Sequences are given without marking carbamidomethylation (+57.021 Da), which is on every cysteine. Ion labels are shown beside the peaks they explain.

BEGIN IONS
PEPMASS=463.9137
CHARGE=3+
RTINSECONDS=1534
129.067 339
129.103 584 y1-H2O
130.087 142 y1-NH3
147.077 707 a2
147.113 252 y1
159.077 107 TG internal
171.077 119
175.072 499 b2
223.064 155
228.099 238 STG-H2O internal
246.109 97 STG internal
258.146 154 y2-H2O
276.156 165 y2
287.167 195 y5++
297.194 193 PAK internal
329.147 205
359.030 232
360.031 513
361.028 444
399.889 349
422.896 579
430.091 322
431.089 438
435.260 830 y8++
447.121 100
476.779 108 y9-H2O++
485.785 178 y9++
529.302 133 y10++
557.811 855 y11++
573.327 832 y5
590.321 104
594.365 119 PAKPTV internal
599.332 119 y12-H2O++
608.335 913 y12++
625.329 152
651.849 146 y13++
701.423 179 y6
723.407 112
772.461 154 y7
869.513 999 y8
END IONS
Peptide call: SSTGSTPAKPTVEK - near certain, 99%
Modifications: none; Formula: C58H100N16O23; Bond coverage: 11 of 13; Protein match: m7GpppN-mRNA hydrolase (DCP2, Q8IU60); Protein positions: 254-267; Species: Homo sapiens; Observed mass: 1388.719 Da; Stretches of unproven order: P10-V12

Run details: This sample is of Homo sapiens origin. Fragment ions were generated by HCD.